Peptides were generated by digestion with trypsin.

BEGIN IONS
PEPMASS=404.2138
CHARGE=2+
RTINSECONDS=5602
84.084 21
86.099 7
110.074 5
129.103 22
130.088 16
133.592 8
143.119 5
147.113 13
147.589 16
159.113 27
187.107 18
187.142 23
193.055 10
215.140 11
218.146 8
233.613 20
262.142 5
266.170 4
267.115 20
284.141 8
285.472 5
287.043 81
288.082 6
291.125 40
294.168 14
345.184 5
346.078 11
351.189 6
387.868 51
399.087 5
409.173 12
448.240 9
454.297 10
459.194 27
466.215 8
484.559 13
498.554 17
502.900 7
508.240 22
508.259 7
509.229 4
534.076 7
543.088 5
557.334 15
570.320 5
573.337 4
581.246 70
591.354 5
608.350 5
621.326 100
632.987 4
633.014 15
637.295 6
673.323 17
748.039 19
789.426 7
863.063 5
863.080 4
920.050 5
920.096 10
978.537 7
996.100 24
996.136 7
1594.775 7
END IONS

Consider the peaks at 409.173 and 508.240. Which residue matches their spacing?
The gap comes to 99.067. The residue that fits is valine (V), residue mass 99.068.

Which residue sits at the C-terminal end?
That is lysine (K).

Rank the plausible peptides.
1. SVLVM[Oxidation]DK (90%)

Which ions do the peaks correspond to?
  147.113 y1
  262.142 y2
  409.173 y3
  508.240 y4
  621.326 y5
  187.107 b2
  129.103 y1-H2O
  130.088 y1-NH3
  159.113 a2

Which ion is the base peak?
Ion: y5. m/z: 621.326. Corresponds to the last 5 residues (LVMDK), charge 1+.